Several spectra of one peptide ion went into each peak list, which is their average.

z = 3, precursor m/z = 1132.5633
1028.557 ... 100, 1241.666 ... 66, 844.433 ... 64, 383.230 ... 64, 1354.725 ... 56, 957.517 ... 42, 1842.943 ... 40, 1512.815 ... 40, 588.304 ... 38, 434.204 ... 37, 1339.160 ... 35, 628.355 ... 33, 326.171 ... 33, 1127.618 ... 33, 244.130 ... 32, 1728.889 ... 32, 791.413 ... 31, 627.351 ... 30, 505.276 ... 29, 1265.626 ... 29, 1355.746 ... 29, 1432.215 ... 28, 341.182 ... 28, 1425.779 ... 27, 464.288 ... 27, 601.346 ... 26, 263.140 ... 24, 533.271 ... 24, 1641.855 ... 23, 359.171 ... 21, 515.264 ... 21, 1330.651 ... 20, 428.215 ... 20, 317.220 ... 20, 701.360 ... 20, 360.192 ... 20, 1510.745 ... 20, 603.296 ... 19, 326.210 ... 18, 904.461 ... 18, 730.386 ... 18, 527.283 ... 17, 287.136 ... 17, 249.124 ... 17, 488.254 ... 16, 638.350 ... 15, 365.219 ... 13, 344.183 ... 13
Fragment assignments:
ion	m/z
y3	317.22
y4	464.29
y5	601.35
y6	730.39
y7	844.43
y8	957.52
y9	1028.56
y10	1127.62
y11	1241.67
y13	1425.78
y14	1512.82
y15	1641.86
y16	1728.89
y17	1842.94
y24++	1265.63
y25++	1339.16
y27++	1432.22
b2	249.12
b4	434.20
b5	533.27
y25-NH3++	1330.65
b3-H2O	359.17
b5-H2O	515.26
b7-H2O	701.36
a5	505.28
int(GVS)	244.13
int(TQG)	287.14
int(AINE)	428.22
Call: FTQGVSVFGAEDTTLNSESALNVAINEHFGLK, very strong
Modifications: none; Monoisotopic mass: 3394.6681 Da; Share of listed intensity explained: 63%; Bonds covered: 19 of 31; Protein match: Uncharacterized protein YdiY (ydiY, P76206); Location: 190-221; Species: Escherichia coli; Order not shown by the fragments: F1-T2, Q3-G4, S6-V7, G9-L15, A20-L21, G30-K32

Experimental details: The sample is from Escherichia coli. Fragmentation technique: HCD.